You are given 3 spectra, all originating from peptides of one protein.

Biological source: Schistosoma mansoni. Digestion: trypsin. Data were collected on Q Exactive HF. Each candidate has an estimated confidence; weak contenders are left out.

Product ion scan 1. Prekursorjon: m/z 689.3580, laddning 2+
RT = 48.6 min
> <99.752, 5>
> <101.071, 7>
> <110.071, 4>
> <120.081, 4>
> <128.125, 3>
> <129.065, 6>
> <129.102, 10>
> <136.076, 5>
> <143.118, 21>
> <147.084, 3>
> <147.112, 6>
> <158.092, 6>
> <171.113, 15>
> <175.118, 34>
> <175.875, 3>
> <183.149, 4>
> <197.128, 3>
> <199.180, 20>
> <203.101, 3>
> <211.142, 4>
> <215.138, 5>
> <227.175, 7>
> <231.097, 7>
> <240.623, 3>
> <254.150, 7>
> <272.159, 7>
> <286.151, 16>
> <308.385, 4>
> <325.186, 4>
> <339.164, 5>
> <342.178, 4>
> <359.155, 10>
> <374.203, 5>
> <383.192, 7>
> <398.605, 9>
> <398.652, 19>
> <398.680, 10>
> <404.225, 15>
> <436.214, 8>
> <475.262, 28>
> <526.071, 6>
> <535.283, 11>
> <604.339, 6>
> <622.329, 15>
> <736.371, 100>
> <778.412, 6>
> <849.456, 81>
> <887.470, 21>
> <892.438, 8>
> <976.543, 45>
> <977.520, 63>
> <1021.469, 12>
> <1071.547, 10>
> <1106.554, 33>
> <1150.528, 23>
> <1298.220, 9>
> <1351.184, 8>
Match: GLTEQINFATQR (99%)
Ion assignments:
736.371  y6+
849.456  y7+
977.520  y8+
175.118  y1+
1106.554  y9+
475.262  y4+
143.118  a2+
286.151  y2-NH3+
404.225  y3+
622.329  y5+
171.113  b2+
359.155  TEQ internal
272.159  b3+
231.097  TE internal
101.071  Imm-Q
254.150  b3-H2O+
383.192  b4-H2O+
158.092  y1-NH3+
215.138  LT internal
120.081  Imm-F
203.101  TE-CO internal
197.128  LT-H2O internal

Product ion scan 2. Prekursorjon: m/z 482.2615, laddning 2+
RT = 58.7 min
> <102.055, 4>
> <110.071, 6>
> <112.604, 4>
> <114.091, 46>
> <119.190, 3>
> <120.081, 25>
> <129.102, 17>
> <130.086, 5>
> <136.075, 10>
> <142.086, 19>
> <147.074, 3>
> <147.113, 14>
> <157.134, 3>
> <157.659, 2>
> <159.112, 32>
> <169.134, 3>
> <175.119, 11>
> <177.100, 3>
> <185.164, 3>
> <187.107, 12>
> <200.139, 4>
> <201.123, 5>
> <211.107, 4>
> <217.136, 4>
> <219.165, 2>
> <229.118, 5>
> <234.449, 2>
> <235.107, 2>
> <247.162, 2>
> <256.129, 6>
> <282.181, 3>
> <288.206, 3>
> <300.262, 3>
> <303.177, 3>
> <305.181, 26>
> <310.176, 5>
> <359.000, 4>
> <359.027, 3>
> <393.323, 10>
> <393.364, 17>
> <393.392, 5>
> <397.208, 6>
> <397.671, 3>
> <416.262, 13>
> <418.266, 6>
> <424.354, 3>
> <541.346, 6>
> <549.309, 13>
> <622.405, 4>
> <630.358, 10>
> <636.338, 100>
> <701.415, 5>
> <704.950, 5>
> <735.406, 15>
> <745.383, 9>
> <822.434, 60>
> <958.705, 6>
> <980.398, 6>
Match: (ac)-VSVSMISAK (99%)
Ion assignments:
636.338  y6+
822.434  y8+
114.091  a1+
159.112  SV-CO internal
305.181  y3+
142.086  b1+
129.102  y1-H2O+
735.406  y7+
147.113  y1+
549.309  y5+
187.107  SV internal
418.266  y4+
397.208  b4-H2O+
201.123  a2+
229.118  b2+
130.086  y1-NH3+
310.176  b3-H2O+
200.139  y2-H2O+
211.107  b2-H2O+

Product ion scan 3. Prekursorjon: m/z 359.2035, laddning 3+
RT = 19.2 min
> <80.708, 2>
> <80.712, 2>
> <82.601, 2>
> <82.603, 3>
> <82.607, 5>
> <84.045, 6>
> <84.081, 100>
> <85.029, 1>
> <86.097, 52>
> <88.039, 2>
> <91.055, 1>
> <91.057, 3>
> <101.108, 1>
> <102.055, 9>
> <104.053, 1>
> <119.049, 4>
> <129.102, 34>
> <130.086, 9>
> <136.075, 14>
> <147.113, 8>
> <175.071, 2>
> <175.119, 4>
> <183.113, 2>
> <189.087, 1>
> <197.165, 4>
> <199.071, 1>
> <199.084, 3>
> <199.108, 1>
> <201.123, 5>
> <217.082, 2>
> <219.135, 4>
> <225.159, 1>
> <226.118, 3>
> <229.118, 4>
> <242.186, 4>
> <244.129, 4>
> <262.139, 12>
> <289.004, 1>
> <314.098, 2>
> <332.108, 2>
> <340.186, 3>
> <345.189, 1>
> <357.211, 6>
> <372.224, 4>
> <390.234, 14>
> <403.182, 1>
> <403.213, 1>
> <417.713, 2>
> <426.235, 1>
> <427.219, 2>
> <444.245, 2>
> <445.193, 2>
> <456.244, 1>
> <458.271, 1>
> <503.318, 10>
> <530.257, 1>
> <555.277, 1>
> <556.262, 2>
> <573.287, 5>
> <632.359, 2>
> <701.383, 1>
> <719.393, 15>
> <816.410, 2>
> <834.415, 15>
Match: KLDSEIKDK (99%)
Ion assignments:
84.081  Imm-K-NH3
86.097  Imm-L/I
129.102  y1-H2O+
719.393  y6+
834.415  y7+
390.234  y3+
262.139  y2+
503.318  y4+
130.086  y1-NH3+
102.055  Imm-E
147.113  y1+
84.045  Imm-E-H2O
357.211  b3+
201.123  LD-CO internal
573.287  b5+
372.224  y3-H2O+
229.118  LD internal
242.186  b2+
244.129  y2-H2O+
340.186  b3-NH3+
427.219  b4-NH3+
314.098  DSE-H2O internal
632.359  y5+
332.108  DSE internal
556.262  b5-NH3+
88.039  Imm-D
445.193  LDSE internal
816.410  y7-H2O+
444.245  b4+
417.713  y7++
217.082  SE internal
456.244  b8-H2O++
225.159  b2-NH3+
701.383  y6-H2O+
426.235  b4-H2O+
189.087  SE-CO internal
199.071  SE-H2O internal
555.277  b5-H2O+
101.108  a1+

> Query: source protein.
Tropomyosin, putative (G4M1N6).

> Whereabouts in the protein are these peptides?
VSVSMISAK (2-10), KLDSEIKDK (41-49), GLTEQINFATQR (188-199).

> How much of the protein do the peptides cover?
12% of the sequence (30 out of 245 residues).